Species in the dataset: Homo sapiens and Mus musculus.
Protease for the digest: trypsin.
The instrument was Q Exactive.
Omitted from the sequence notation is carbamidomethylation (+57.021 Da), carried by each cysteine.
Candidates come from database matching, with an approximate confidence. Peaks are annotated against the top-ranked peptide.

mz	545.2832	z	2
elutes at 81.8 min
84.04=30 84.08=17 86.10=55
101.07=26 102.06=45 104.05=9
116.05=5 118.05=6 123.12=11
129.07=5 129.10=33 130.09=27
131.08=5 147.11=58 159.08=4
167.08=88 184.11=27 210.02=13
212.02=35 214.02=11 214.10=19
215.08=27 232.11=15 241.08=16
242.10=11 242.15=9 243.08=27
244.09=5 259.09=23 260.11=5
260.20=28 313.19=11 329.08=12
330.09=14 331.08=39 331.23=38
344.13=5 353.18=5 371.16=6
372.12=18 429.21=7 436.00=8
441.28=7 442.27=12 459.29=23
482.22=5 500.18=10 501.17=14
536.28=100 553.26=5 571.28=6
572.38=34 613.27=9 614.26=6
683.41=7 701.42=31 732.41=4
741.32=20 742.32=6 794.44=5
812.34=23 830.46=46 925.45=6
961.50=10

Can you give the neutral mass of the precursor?
It comes to 1088.552 Da, via (m/z − 1.00728) × 2.

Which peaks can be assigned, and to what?
y1 at 147.11 | y2 at 260.20 | y3 at 331.23 | y4 at 459.29 | y5 at 572.38 | y6 at 701.42 | y7 at 830.46 | y8 at 961.50 | b2 at 260.11 | y1-H2O at 129.10 | y1-NH3 at 130.09 | y4-H2O at 441.28 | y6-H2O at 683.41 | b2-H2O at 242.10 | b2-NH3 at 243.08 | b3-NH3 at 372.12 | b4-H2O at 500.18 | b4-NH3 at 501.17 | b5-H2O at 613.27 | b6-H2O at 741.32 | b8-H2O at 925.45 | a1 at 101.07 | a2 at 232.11 | prec-H2O^2 at 536.28 | internal EE-H2O at 241.08 | internal LQ at 242.15 | internal EE at 259.09 | internal LQA at 313.19 | imm. E-H2O at 84.04 | imm. K-NH3 at 84.08 | imm. L/I at 86.10 | imm. E at 102.06 | imm. M at 104.05

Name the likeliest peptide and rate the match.
1) QMEELQALK	0.99

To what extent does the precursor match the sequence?
From the calculated m/z, 545.2841, an error of -1.6 ppm follows.